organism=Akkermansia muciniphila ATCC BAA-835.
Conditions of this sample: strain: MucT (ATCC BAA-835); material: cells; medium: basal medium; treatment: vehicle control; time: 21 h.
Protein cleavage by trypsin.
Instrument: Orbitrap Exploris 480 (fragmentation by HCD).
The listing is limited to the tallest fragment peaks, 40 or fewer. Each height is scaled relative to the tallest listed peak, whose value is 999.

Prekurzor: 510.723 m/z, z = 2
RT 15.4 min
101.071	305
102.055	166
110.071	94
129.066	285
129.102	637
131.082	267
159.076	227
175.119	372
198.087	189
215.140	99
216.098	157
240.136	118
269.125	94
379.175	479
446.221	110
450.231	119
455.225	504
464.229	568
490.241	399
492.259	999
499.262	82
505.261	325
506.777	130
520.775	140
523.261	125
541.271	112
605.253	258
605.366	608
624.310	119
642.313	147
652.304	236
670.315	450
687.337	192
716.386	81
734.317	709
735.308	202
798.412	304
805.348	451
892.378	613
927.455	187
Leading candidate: GASAEDWER 0.99
PTMs: none
Backbone bonds with an ion: 5 of 8
Protein: Uncharacterized protein (Amuc_1786, B2UMP8)
Protein positions: 68-76
Protein's organism: Akkermansia muciniphila
Residues whose order the peaks leave open: G1-A2, E5-D6, W7-E8
What each peak is:
175.12 y(1)+
490.24 y(3)+
734.32 y(5)+
805.35 y(6)+
892.38 y(7)+
129.07 b(2)+
216.10 b(3)+
198.09 b(3)-H2O+
269.13 b(4)-H2O+
101.07 a(2)+
102.06 imm. E
Likely interfering peptide: EGRPTEKEILTCR, 3+, precursor 511.27. Ions: y(3)+ 379.18, y(4)+ 492.26, b(5)+ 541.27, b(6)+ 670.32, b(7)+ 798.41, b(8)+ 927.46